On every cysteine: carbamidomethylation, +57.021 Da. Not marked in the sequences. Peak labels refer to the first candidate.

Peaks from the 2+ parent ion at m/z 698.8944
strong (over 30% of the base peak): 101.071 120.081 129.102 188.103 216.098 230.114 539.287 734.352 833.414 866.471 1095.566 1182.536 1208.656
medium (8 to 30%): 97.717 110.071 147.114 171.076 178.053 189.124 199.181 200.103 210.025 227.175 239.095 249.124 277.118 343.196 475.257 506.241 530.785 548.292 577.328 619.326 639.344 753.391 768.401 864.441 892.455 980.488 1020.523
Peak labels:
  101.071 Q immonium
  189.124 y2
  200.103 b2
  343.196 internal ITQ
  475.257 b9-H2O²⁺
  539.287 b10-H2O²⁺
  548.292 b10²⁺
  639.344 b6
  753.391 b7
  866.471 b8
  1095.566 b10
  1208.656 b11
Proposed peptide: AQKPVDNITQIIG
Match probability: 99%
Modified residues: none; Molecular formula: C61H105N17O20; Error: +1.5 ppm; Intensity explained: 34%; Backbone bonds with an ion: 6 of 12; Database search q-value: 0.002; From protein: Cysteine synthase (cysK, P63870); Location: 2-14; Taxon: Staphylococcus aureus; Termini: one end was not made by the enzyme; Residues whose order the peaks leave open: A1-Q2, K3-D6, T9-Q10, I12-G13

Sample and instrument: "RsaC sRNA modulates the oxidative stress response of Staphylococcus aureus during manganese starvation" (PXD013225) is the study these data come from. The sample derives from Staphylococcus aureus. Proteins were digested with trypsin.